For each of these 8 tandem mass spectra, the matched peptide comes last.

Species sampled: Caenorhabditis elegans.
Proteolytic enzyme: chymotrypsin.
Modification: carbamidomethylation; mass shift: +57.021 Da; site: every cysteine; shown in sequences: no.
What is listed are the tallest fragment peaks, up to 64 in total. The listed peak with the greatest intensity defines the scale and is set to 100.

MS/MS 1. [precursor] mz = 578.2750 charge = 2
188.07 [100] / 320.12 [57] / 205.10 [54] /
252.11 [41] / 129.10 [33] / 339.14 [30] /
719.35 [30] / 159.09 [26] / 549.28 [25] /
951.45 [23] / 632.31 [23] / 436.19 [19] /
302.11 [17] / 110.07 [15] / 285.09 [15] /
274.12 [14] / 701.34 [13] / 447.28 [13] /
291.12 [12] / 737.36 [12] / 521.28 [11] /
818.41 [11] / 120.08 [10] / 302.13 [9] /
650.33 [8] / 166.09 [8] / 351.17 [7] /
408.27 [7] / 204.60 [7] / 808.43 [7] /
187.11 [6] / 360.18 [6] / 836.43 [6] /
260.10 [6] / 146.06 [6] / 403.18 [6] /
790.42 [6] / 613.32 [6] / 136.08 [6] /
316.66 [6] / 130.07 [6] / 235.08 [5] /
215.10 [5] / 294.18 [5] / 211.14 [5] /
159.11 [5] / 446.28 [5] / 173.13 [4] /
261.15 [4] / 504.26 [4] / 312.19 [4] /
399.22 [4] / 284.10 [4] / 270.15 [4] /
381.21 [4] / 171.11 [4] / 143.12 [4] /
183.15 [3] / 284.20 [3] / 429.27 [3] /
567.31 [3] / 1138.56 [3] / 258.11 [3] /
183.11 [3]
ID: HNSPITSVDW - very high, 99%
Fragment annotation:
188.07 [100] [?] / 320.12 [57] [y_2] / 205.10 [54] [y_1] /
252.11 [41] [b_2] / 129.10 [33] [?] / 339.14 [30] [b_3] /
719.35 [30] [b_7-H2O] / 159.09 [26] [immonium W] / 549.28 [25] [b_5] /
951.45 [23] [b_9] / 632.31 [23] [b_6-H2O] / 436.19 [19] [b_4] /
302.11 [17] [y_2-H2O] / 110.07 [15] [immonium H] / 285.09 [15] [?] /
274.12 [14] [?] / 701.34 [13] [?] / 447.28 [13] [?] /
291.12 [12] [?] / 737.36 [12] [b_7] / 521.28 [11] [a_5] /
818.41 [11] [b_8-H2O] / 120.08 [10] [?] / 302.13 [9] [internal SVD] /
650.33 [8] [b_6] / 166.09 [8] [?] / 351.17 [7] [?] /
408.27 [7] [?] / 204.60 [7] [?] / 808.43 [7] [a_8] /
187.11 [6] [internal SV] / 360.18 [6] [b_7-H2O²⁺] / 836.43 [6] [b_8] /
260.10 [6] [?] / 146.06 [6] [?] / 403.18 [6] [internal TSVD] /
790.42 [6] [?] / 613.32 [6] [internal PITSVD] / 136.08 [6] [?] /
316.66 [6] [b_6-H2O²⁺] / 130.07 [6] [?] / 235.08 [5] [b_2-NH3] /
215.10 [5] [internal VD] / 294.18 [5] [internal PIT-H2O] / 211.14 [5] [internal PI] /
159.11 [5] [internal SV-CO] / 446.28 [5] [?] / 173.13 [4] [?] /
261.15 [4] [?] / 504.26 [4] [?] / 312.19 [4] [internal PIT] /
399.22 [4] [internal SPIT] / 284.10 [4] [?] / 270.15 [4] [?] /
381.21 [4] [?] / 171.11 [4] [?] / 143.12 [4] [?] /
183.15 [3] [internal PI-CO] / 284.20 [3] [?] / 429.27 [3] [?] /
567.31 [3] [?] / 1138.56 [3] [?] / 258.11 [3] [?] /
183.11 [3] [?]

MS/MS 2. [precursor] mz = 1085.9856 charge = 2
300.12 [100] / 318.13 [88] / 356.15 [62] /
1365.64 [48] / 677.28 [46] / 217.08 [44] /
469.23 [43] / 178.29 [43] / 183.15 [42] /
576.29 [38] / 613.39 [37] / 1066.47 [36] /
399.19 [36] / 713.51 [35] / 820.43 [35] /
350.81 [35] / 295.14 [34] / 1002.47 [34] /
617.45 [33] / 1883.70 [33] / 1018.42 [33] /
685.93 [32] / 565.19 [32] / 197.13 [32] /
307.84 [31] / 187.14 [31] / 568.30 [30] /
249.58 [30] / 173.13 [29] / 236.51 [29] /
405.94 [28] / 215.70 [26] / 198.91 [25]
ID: SETVMEEPSFTDEIKGWW - high, 90%
Fragment annotation:
300.12 [100] [b_3-H2O] / 318.13 [88] [b_3] / 356.15 [62] [internal EEP] /
1365.64 [48] [y_11] / 677.28 [46] [b_6] / 217.08 [44] [b_2] /
469.23 [43] [?] / 178.29 [43] [?] / 183.15 [42] [?] /
576.29 [38] [y_4] / 613.39 [37] [?] / 1066.47 [36] [?] /
399.19 [36] [b_4-H2O] / 713.51 [35] [?] / 820.43 [35] [?] /
350.81 [35] [?] / 295.14 [34] [?] / 1002.47 [34] [?] /
617.45 [33] [?] / 1883.70 [33] [?] / 1018.42 [33] [?] /
685.93 [32] [?] / 565.19 [32] [?] / 197.13 [32] [?] /
307.84 [31] [?] / 187.14 [31] [?] / 568.30 [30] [?] /
249.58 [30] [?] / 173.13 [29] [?] / 236.51 [29] [?] /
405.94 [28] [?] / 215.70 [26] [?] / 198.91 [25] [?]

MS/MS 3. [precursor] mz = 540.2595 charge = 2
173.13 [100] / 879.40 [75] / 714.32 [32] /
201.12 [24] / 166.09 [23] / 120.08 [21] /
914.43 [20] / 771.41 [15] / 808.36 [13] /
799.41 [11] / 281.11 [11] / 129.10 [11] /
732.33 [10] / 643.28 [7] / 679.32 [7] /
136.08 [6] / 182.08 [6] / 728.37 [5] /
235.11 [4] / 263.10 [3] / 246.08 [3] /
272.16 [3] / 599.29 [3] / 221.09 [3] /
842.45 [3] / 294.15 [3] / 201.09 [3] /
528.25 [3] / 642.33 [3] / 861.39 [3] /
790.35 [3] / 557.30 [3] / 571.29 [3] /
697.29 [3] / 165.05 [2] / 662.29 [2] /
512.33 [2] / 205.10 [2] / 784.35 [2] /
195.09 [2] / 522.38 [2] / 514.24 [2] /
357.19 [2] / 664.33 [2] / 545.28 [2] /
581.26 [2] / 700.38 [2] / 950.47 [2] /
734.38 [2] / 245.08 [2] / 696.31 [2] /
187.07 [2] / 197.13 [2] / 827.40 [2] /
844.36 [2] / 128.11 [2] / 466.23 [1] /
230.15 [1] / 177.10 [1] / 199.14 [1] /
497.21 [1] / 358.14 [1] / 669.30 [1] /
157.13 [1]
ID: SLAERNGADF - very high, 99%
Fragment annotation:
173.13 [100] [a_2] / 879.40 [75] [y_8] / 714.32 [32] [?] /
201.12 [24] [b_2] / 166.09 [23] [y_1] / 120.08 [21] [immonium F] /
914.43 [20] [b_9] / 771.41 [15] [a_8] / 808.36 [13] [y_7] /
799.41 [11] [b_8] / 281.11 [11] [y_2] / 129.10 [11] [?] /
732.33 [10] [?] / 643.28 [7] [?] / 679.32 [7] [y_6] /
136.08 [6] [?] / 182.08 [6] [?] / 728.37 [5] [b_7] /
235.11 [4] [?] / 263.10 [3] [y_2-H2O] / 246.08 [3] [?] /
272.16 [3] [b_3] / 599.29 [3] [?] / 221.09 [3] [?] /
842.45 [3] [?] / 294.15 [3] [?] / 201.09 [3] [internal AE] /
528.25 [3] [?] / 642.33 [3] [?] / 861.39 [3] [y_8-H2O] /
790.35 [3] [y_7-H2O] / 557.30 [3] [b_5] / 571.29 [3] [?] /
697.29 [3] [?] / 165.05 [2] [?] / 662.29 [2] [y_6-NH3] /
512.33 [2] [?] / 205.10 [2] [?] / 784.35 [2] [?] /
195.09 [2] [?] / 522.38 [2] [?] / 514.24 [2] [?] /
357.19 [2] [internal AER] / 664.33 [2] [?] / 545.28 [2] [?] /
581.26 [2] [?] / 700.38 [2] [a_7] / 950.47 [2] [?] /
734.38 [2] [?] / 245.08 [2] [?] / 696.31 [2] [?] /
187.07 [2] [internal AD] / 197.13 [2] [?] / 827.40 [2] [?] /
844.36 [2] [?] / 128.11 [2] [?] / 466.23 [1] [?] /
230.15 [1] [?] / 177.10 [1] [?] / 199.14 [1] [?] /
497.21 [1] [?] / 358.14 [1] [internal NGAD] / 669.30 [1] [?] /
157.13 [1] [?]

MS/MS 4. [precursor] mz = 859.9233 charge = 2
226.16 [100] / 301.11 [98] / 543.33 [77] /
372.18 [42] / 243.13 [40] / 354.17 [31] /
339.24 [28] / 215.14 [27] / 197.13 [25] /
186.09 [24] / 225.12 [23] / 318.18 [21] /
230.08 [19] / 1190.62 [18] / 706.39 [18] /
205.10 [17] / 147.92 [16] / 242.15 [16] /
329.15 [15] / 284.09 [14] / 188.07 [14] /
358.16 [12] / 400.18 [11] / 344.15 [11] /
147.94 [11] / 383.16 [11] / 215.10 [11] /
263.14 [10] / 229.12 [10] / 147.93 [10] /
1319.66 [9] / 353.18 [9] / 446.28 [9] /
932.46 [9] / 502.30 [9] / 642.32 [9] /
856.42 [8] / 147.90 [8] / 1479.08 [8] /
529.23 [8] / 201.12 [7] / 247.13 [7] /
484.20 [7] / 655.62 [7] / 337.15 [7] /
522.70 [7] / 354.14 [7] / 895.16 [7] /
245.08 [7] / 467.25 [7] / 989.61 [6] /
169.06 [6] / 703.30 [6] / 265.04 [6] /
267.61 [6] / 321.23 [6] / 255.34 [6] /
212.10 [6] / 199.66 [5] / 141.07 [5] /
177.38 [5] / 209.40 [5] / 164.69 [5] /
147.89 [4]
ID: ANDVELQQDYPKLW - very high, 99%
Fragment annotation:
226.16 [100] [?] / 301.11 [98] [b_3] / 543.33 [77] [y_4] /
372.18 [42] [?] / 243.13 [40] [?] / 354.17 [31] [?] /
339.24 [28] [internal PKL] / 215.14 [27] [?] / 197.13 [25] [?] /
186.09 [24] [b_2] / 225.12 [23] [?] / 318.18 [21] [y_2] /
230.08 [19] [?] / 1190.62 [18] [y_9] / 706.39 [18] [y_5] /
205.10 [17] [y_1] / 147.92 [16] [?] / 242.15 [16] [?] /
329.15 [15] [internal NDV] / 284.09 [14] [b_3-NH3] / 188.07 [14] [?] /
358.16 [12] [?] / 400.18 [11] [b_4] / 344.15 [11] [internal DVE] /
147.94 [11] [?] / 383.16 [11] [b_4-NH3] / 215.10 [11] [?] /
263.14 [10] [?] / 229.12 [10] [?] / 147.93 [10] [?] /
1319.66 [9] [y_10] / 353.18 [9] [?] / 446.28 [9] [y_3] /
932.46 [9] [y_7-NH3] / 502.30 [9] [internal YPKL] / 642.32 [9] [b_6] /
856.42 [8] [?] / 147.90 [8] [?] / 1479.08 [8] [?] /
529.23 [8] [b_5] / 201.12 [7] [?] / 247.13 [7] [?] /
484.20 [7] [?] / 655.62 [7] [?] / 337.15 [7] [?] /
522.70 [7] [?] / 354.14 [7] [?] / 895.16 [7] [?] /
245.08 [7] [?] / 467.25 [7] [?] / 989.61 [6] [?] /
169.06 [6] [b_2-NH3] / 703.30 [6] [?] / 265.04 [6] [?] /
267.61 [6] [?] / 321.23 [6] [?] / 255.34 [6] [?] /
212.10 [6] [?] / 199.66 [5] [?] / 141.07 [5] [?] /
177.38 [5] [?] / 209.40 [5] [?] / 164.69 [5] [?] /
147.89 [4] [?]

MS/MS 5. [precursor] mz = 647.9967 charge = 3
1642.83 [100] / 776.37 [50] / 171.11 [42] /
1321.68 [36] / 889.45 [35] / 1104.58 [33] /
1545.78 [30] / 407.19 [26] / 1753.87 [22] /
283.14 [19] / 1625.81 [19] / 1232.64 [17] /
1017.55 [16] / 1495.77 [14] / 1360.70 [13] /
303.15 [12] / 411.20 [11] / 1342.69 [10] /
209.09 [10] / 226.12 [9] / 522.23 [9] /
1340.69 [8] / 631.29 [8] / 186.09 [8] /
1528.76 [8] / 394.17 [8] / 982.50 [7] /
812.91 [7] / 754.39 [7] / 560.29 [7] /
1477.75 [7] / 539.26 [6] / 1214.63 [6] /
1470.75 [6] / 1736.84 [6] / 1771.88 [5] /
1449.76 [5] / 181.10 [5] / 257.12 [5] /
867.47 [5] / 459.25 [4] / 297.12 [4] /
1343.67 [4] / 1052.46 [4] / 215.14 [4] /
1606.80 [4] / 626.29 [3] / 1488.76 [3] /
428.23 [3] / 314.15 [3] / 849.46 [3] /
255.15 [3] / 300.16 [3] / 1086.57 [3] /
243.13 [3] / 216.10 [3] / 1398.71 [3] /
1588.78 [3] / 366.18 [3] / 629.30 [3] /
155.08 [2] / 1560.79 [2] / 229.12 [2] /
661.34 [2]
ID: AVEPGQQQSKIDTTRHF - very high, 99%
Fragment annotation:
1642.83 [100] [y_14] / 776.37 [50] [y_6] / 171.11 [42] [b_2] /
1321.68 [36] [?] / 889.45 [35] [y_7] / 1104.58 [33] [y_9] /
1545.78 [30] [y_13] / 407.19 [26] [?] / 1753.87 [22] [y_15-H2O] /
283.14 [19] [internal PGQ] / 1625.81 [19] [y_14-NH3] / 1232.64 [17] [y_10] /
1017.55 [16] [y_8] / 1495.77 [14] [?] / 1360.70 [13] [y_11] /
303.15 [12] [y_2] / 411.20 [11] [internal PGQQ] / 1342.69 [10] [y_11-H2O] /
209.09 [10] [?] / 226.12 [9] [?] / 522.23 [9] [?] /
1340.69 [8] [?] / 631.29 [8] [?] / 186.09 [8] [internal GQ] /
1528.76 [8] [y_13-NH3] / 394.17 [8] [?] / 982.50 [7] [?] /
812.91 [7] [y_14-H2O²⁺] / 754.39 [7] [?] / 560.29 [7] [y_4] /
1477.75 [7] [?] / 539.26 [6] [internal PGQQQ] / 1214.63 [6] [y_10-H2O] /
1470.75 [6] [y_12-H2O] / 1736.84 [6] [?] / 1771.88 [5] [y_15] /
1449.76 [5] [?] / 181.10 [5] [?] / 257.12 [5] [internal QQ] /
867.47 [5] [?] / 459.25 [4] [y_3] / 297.12 [4] [?] /
1343.67 [4] [y_11-NH3] / 1052.46 [4] [?] / 215.14 [4] [?] /
1606.80 [4] [?] / 626.29 [3] [internal PGQQQS] / 1488.76 [3] [y_12] /
428.23 [3] [?] / 314.15 [3] [internal GQQ] / 849.46 [3] [?] /
255.15 [3] [?] / 300.16 [3] [b_3] / 1086.57 [3] [y_9-H2O] /
243.13 [3] [?] / 216.10 [3] [internal QS] / 1398.71 [3] [?] /
1588.78 [3] [?] / 366.18 [3] [?] / 629.30 [3] [?] /
155.08 [2] [internal PG] / 1560.79 [2] [?] / 229.12 [2] [internal VE] /
661.34 [2] [y_5]

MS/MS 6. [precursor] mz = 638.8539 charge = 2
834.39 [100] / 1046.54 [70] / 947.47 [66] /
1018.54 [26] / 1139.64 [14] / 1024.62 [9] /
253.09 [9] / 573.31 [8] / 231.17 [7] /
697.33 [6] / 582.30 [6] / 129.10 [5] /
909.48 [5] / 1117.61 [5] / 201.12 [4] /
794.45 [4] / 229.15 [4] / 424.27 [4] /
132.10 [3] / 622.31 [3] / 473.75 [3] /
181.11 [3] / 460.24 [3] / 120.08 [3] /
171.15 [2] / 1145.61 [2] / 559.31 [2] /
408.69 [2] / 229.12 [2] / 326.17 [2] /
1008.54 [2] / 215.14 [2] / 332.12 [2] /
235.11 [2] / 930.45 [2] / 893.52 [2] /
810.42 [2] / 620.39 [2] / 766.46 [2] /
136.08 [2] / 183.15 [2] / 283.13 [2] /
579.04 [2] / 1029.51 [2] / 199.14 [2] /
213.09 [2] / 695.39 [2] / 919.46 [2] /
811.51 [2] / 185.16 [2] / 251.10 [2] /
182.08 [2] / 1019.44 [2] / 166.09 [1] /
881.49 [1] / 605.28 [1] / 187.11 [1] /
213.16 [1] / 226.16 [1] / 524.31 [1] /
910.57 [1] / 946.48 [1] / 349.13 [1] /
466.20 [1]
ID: HDNVRPDIVVL - very high, 99%
Fragment annotation:
834.39 [100] [b_7] / 1046.54 [70] [b_9] / 947.47 [66] [b_8] /
1018.54 [26] [a_9] / 1139.64 [14] [y_10] / 1024.62 [9] [y_9] /
253.09 [9] [b_2] / 573.31 [8] [b_10²⁺] / 231.17 [7] [y_2] /
697.33 [6] [?] / 582.30 [6] [?] / 129.10 [5] [?] /
909.48 [5] [?] / 1117.61 [5] [a_10] / 201.12 [4] [internal DI-CO] /
794.45 [4] [?] / 229.15 [4] [?] / 424.27 [4] [?] /
132.10 [3] [y_1] / 622.31 [3] [b_5] / 473.75 [3] [?] /
181.11 [3] [?] / 460.24 [3] [?] / 120.08 [3] [?] /
171.15 [2] [internal VV-CO] / 1145.61 [2] [b_10] / 559.31 [2] [?] /
408.69 [2] [b_7-H2O²⁺] / 229.12 [2] [internal DI] / 326.17 [2] [internal PDI] /
1008.54 [2] [?] / 215.14 [2] [?] / 332.12 [2] [?] /
235.11 [2] [?] / 930.45 [2] [b_8-NH3] / 893.52 [2] [?] /
810.42 [2] [?] / 620.39 [2] [?] / 766.46 [2] [?] /
136.08 [2] [?] / 183.15 [2] [?] / 283.13 [2] [?] /
579.04 [2] [?] / 1029.51 [2] [b_9-NH3] / 199.14 [2] [internal VV] /
213.09 [2] [internal PD] / 695.39 [2] [?] / 919.46 [2] [?] /
811.51 [2] [y_7] / 185.16 [2] [?] / 251.10 [2] [?] /
182.08 [2] [?] / 1019.44 [2] [?] / 166.09 [1] [?] /
881.49 [1] [?] / 605.28 [1] [b_5-NH3] / 187.11 [1] [?] /
213.16 [1] [y_2-H2O] / 226.16 [1] [?] / 524.31 [1] [?] /
910.57 [1] [y_8] / 946.48 [1] [?] / 349.13 [1] [b_3-H2O] /
466.20 [1] [b_4]

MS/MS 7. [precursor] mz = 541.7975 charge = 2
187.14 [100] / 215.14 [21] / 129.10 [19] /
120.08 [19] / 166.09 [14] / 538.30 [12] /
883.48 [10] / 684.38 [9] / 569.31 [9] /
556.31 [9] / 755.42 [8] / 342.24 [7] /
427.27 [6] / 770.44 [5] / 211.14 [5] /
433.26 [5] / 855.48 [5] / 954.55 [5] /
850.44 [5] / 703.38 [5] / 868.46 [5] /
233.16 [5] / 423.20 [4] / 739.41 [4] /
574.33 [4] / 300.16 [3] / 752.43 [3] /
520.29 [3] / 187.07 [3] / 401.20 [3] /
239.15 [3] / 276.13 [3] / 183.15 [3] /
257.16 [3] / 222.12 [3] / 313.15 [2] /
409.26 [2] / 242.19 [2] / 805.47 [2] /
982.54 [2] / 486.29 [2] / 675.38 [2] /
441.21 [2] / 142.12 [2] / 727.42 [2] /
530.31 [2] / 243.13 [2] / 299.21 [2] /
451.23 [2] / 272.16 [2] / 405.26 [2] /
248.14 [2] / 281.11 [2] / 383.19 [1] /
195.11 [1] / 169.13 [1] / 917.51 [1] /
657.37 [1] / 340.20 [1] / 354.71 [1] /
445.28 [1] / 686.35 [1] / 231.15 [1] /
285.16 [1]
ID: TLEGIKQFF - very high, 99%
Fragment annotation:
187.14 [100] [a_2] / 215.14 [21] [b_2] / 129.10 [19] [?] /
120.08 [19] [immonium F] / 166.09 [14] [y_1] / 538.30 [12] [?] /
883.48 [10] [?] / 684.38 [9] [?] / 569.31 [9] [y_4] /
556.31 [9] [?] / 755.42 [8] [?] / 342.24 [7] [?] /
427.27 [6] [internal GIKQ] / 770.44 [5] [b_7] / 211.14 [5] [?] /
433.26 [5] [?] / 855.48 [5] [?] / 954.55 [5] [?] /
850.44 [5] [y_7-H2O] / 703.38 [5] [?] / 868.46 [5] [y_7] /
233.16 [5] [?] / 423.20 [4] [y_3-H2O] / 739.41 [4] [y_6] /
574.33 [4] [?] / 300.16 [3] [internal LEG] / 752.43 [3] [b_7-H2O] /
520.29 [3] [?] / 187.07 [3] [internal EG] / 401.20 [3] [b_4] /
239.15 [3] [?] / 276.13 [3] [internal QF] / 183.15 [3] [?] /
257.16 [3] [internal KQ] / 222.12 [3] [?] / 313.15 [2] [y_2] /
409.26 [2] [?] / 242.19 [2] [internal IK] / 805.47 [2] [?] /
982.54 [2] [?] / 486.29 [2] [?] / 675.38 [2] [?] /
441.21 [2] [y_3] / 142.12 [2] [?] / 727.42 [2] [?] /
530.31 [2] [?] / 243.13 [2] [internal LE] / 299.21 [2] [internal GIK] /
451.23 [2] [?] / 272.16 [2] [?] / 405.26 [2] [?] /
248.14 [2] [internal QF-CO] / 281.11 [2] [?] / 383.19 [1] [b_4-H2O] /
195.11 [1] [?] / 169.13 [1] [?] / 917.51 [1] [b_8] /
657.37 [1] [?] / 340.20 [1] [?] / 354.71 [1] [?] /
445.28 [1] [?] / 686.35 [1] [?] / 231.15 [1] [?] /
285.16 [1] [y_4²⁺]

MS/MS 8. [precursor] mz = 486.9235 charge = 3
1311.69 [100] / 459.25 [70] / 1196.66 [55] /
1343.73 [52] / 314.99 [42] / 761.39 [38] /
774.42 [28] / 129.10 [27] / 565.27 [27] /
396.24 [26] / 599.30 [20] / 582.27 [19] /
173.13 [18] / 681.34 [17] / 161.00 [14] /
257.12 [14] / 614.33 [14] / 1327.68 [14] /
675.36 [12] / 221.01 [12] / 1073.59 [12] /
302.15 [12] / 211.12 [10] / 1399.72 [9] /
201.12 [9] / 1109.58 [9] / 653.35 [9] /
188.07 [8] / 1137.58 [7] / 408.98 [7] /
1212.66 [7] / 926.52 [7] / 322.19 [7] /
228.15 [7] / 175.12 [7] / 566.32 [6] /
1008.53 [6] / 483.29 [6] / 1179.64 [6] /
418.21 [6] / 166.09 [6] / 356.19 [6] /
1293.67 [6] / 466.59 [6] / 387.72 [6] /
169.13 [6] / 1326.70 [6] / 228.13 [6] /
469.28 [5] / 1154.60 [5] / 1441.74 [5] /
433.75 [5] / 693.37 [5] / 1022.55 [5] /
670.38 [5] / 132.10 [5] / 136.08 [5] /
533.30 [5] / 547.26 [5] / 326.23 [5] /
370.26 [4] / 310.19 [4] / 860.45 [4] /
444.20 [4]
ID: DNRGRVPVNERF - very high, 99%
Fragment annotation:
1311.69 [100] [?] / 459.25 [70] [?] / 1196.66 [55] [?] /
1343.73 [52] [y_11] / 314.99 [42] [?] / 761.39 [38] [y_6] /
774.42 [28] [?] / 129.10 [27] [?] / 565.27 [27] [y_4] /
396.24 [26] [?] / 599.30 [20] [b_5] / 582.27 [19] [b_5-NH3] /
173.13 [18] [?] / 681.34 [17] [b_6-NH3] / 161.00 [14] [?] /
257.12 [14] [?] / 614.33 [14] [?] / 1327.68 [14] [?] /
675.36 [12] [?] / 221.01 [12] [?] / 1073.59 [12] [y_9] /
302.15 [12] [?] / 211.12 [10] [?] / 1399.72 [9] [?] /
201.12 [9] [?] / 1109.58 [9] [a_10] / 653.35 [9] [?] /
188.07 [8] [?] / 1137.58 [7] [b_10] / 408.98 [7] [?] /
1212.66 [7] [y_10-NH3] / 926.52 [7] [?] / 322.19 [7] [y_2] /
228.15 [7] [?] / 175.12 [7] [?] / 566.32 [6] [?] /
1008.53 [6] [b_9] / 483.29 [6] [?] / 1179.64 [6] [?] /
418.21 [6] [?] / 166.09 [6] [y_1] / 356.19 [6] [?] /
1293.67 [6] [b_11] / 466.59 [6] [?] / 387.72 [6] [?] /
169.13 [6] [?] / 1326.70 [6] [y_11-NH3] / 228.13 [6] [?] /
469.28 [5] [?] / 1154.60 [5] [?] / 1441.74 [5] [?] /
433.75 [5] [?] / 693.37 [5] [?] / 1022.55 [5] [?] /
670.38 [5] [?] / 132.10 [5] [?] / 136.08 [5] [?] /
533.30 [5] [?] / 547.26 [5] [y_4-H2O] / 326.23 [5] [?] /
370.26 [4] [?] / 310.19 [4] [?] / 860.45 [4] [?] /
444.20 [4] [?]